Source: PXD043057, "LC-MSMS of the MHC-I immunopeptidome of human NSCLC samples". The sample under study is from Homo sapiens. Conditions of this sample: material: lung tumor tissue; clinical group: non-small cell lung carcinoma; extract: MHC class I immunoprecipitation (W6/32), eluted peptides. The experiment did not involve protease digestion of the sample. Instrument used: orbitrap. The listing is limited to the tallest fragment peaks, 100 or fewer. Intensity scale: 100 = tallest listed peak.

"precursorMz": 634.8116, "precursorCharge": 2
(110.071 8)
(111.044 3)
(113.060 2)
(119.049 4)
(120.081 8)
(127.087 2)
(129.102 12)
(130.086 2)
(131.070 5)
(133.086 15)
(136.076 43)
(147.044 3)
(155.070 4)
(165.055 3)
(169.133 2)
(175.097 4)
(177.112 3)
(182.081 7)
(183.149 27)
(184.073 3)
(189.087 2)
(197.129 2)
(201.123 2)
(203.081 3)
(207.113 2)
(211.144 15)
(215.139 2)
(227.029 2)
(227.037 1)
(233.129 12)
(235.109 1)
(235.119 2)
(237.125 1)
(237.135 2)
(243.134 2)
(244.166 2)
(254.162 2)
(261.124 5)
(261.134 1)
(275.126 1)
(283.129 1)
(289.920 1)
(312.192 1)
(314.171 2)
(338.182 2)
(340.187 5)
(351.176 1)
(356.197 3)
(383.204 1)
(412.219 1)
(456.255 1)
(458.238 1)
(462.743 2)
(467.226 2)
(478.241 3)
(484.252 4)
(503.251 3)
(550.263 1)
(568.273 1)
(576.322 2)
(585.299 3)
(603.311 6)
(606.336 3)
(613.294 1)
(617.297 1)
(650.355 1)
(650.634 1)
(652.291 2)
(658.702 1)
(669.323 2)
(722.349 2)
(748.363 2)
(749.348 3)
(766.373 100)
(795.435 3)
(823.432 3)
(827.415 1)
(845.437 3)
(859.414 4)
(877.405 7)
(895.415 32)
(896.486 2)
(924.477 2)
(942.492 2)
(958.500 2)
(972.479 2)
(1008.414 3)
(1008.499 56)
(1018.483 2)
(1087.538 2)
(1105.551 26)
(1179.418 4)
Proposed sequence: YPLEPRTETY
Confidence: probable
Lower-ranked matches: YPLEPTRETY (unlikely)
Modified residues: none
Elemental formula: C58H85N13O19
Calculated mass: 1267.6085 Da
Precursor mass error: +0.1 ppm
Explained intensity: 67%
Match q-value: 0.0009
Taxon: Homo sapiens
Precursor neutral mass: 1267.609 Da
Annotated peaks (best match):
m/z 182.081: y1
m/z 283.129: y2
m/z 669.323: y5
m/z 766.373: y6
m/z 895.415: y7
m/z 1008.499: y8
m/z 1105.551: y9
m/z 261.124: b2
m/z 503.251: b4
m/z 1087.538: b9
m/z 652.291: y5-NH3
m/z 748.363: y6-H2O
m/z 749.348: y6-NH3
m/z 877.405: y7-H2O
m/z 356.197: b3-H2O
m/z 233.129: a2
m/z 183.149: internal PL-CO
m/z 211.144: internal PL
m/z 215.139: internal LE-CO
m/z 243.134: internal LE
m/z 254.162: internal PR
m/z 340.187: internal PLE
m/z 383.204: internal EPR
m/z 484.252: internal EPRT
m/z 585.299: internal PRTET
m/z 136.076: Imm-Y